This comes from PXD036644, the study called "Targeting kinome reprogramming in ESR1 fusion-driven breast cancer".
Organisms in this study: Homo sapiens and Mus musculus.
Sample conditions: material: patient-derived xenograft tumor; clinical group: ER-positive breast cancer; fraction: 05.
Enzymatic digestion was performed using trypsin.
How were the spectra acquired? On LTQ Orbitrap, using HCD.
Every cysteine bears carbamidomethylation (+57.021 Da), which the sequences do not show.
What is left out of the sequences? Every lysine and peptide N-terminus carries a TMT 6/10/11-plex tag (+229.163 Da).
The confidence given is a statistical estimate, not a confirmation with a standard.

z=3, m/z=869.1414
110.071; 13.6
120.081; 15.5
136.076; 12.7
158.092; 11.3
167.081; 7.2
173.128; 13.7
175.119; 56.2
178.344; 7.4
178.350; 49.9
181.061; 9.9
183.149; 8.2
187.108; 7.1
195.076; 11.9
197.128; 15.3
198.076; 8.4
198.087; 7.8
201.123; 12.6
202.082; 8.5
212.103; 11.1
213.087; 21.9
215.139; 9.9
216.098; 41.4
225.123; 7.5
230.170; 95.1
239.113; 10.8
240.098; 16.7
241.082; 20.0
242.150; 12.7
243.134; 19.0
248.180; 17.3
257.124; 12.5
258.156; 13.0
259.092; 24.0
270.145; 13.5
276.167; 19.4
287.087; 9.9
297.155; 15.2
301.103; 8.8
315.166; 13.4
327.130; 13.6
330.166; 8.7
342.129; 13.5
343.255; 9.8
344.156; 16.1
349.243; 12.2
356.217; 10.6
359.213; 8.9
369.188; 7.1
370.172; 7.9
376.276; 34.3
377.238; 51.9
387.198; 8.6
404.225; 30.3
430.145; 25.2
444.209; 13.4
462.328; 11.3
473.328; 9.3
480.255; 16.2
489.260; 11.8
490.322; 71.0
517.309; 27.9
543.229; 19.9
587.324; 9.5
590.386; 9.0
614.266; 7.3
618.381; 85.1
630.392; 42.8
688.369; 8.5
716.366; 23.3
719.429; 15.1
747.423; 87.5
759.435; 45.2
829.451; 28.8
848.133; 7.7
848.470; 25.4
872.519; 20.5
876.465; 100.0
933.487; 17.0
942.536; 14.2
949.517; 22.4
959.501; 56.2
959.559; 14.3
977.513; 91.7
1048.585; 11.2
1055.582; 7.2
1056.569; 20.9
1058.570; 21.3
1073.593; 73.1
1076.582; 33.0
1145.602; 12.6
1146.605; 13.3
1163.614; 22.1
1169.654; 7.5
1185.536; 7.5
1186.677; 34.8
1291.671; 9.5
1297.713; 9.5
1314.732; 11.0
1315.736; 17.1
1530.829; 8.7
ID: FLQEETVSQQINSIELLQTR (confidence 90%)
Chemical formula: C111[13C]4H190N29[15N]O38 | Error: +2.4 ppm | Matched intensity: 74% | Order not shown by the fragments: none
Ions assigned: 876.465 b5, 230.170 tag ion, 977.513 b6, 747.423 b4, 618.381 b3, 1073.593 y9, 490.322 b2, 175.119 y1, 959.501 b6-18, 377.238 b1, 759.435 y6, 630.392 y5, 216.098 int(SQ), 1186.677 y10, 1076.582 b7, 404.225 y3, 517.309 y4, 848.470 a5, 259.092 int(EE), 949.517 a6, 1163.614 b8, 1058.570 b7-18, 1056.569 y9-17, 872.519 y7, 241.082 int(EE-18), 276.167 y2, 243.134 int(IE), 1315.736 y11 isotope, 344.156 int(SQQ), 120.081 imm F, 297.155 int(VSQ-18), 719.429 a4, 959.559 y8, 173.128 int(TV-28), 315.166 int(VSQ), 444.209 int(NSIE), 1146.605 b8-18 isotope, 258.156 y2-18, 242.150 int(LQ), 201.123 int(TV), 1145.602 b8-18, 257.124 int(QQ), 349.243 a1, 158.092 y1-17, 462.328 a2, 1048.585 a7, 1314.732 y11, 356.217 int(IEL), 215.139 int(IE-28), 1297.713 y11-17, 1291.671 b9, 590.386 a3, 330.166 int(ETV), 387.198 y3-17, 202.082 int(NS), 198.087 int(SQ-18), 1169.654 y10-17, 225.123 int(IE-18), 1055.582 y9-18, 187.108 int(VS)